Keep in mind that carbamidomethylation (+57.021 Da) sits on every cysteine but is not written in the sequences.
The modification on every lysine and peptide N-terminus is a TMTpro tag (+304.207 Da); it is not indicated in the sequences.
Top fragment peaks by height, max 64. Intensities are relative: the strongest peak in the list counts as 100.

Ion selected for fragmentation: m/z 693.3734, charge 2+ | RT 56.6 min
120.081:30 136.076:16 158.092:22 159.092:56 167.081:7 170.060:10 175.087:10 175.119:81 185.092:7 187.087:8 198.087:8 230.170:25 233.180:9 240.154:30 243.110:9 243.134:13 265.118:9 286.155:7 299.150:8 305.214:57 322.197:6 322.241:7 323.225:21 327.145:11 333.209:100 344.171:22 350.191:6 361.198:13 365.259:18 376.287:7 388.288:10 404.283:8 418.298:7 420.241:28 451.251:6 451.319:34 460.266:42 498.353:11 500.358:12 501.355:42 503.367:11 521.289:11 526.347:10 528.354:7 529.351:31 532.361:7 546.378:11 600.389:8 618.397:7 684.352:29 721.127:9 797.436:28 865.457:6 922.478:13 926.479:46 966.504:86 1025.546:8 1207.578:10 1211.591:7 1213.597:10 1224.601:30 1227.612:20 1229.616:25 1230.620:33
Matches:
1) DTYLEVWR, 0.99
Modifications: only the fixed ones | Molecular formula: C58[13C]7H97N13[15N]2O18 | Calculated mass: 1384.7312 Da | Precursor mass error: +0.8 ppm | Share of listed intensity explained: 43% | Bonds covered: 7 of 7 | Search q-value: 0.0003 | Protein: Solute carrier family 35, member D3 (Slc35d3, D4A5L7) | Protein positions: 391-398 | Measured neutral mass: 1384.732 Da | Stretches of unproven order: none
What each peak is:
120.081 30 ?
136.076 16 imm(Y)
158.092 22 y1-17
159.092 56 imm(W)
167.081 7 ?
170.060 10 ?
175.087 10 ?
175.119 81 y1
185.092 7 ?
187.087 8 ?
198.087 8 ?
230.170 25 ?
233.180 9 ?
240.154 30 ?
243.110 9 ?
243.134 13 ?
265.118 9 ?
286.155 7 y4-18(2+)
299.150 8 ?
305.214 57 cleaved tag
322.197 6 ?
322.241 7 ?
323.225 21 ?
327.145 11 ?
333.209 100 ?
344.171 22 y2-17
350.191 6 ?
361.198 13 y2
365.259 18 ?
376.287 7 ?
388.288 10 ?
404.283 8 ?
418.298 7 ?
420.241 28 b1
451.251 6 ?
451.319 34 ?
460.266 42 y3
498.353 11 ?
500.358 12 ?
501.355 42 ?
503.367 11 ?
521.289 11 b2
526.347 10 ?
528.354 7 ?
529.351 31 ?
532.361 7 ?
546.378 11 ?
600.389 8 ?
618.397 7 ?
684.352 29 b3
721.127 9 ?
797.436 28 b4
865.457 6 y6
922.478 13 ?
926.479 46 b5
966.504 86 y7
1025.546 8 b6
1207.578 10 ?
1211.591 7 ?
1213.597 10 ?
1224.601 30 ?
1227.612 20 ?
1229.616 25 ?
1230.620 33 ?

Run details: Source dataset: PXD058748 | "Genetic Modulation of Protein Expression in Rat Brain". The sample was prepared from Rattus norvegicus. The sample: material: whole brain. Enzyme: trypsin. Mass spectrometer: Orbitrap Fusion. Fragmentation method: HCD.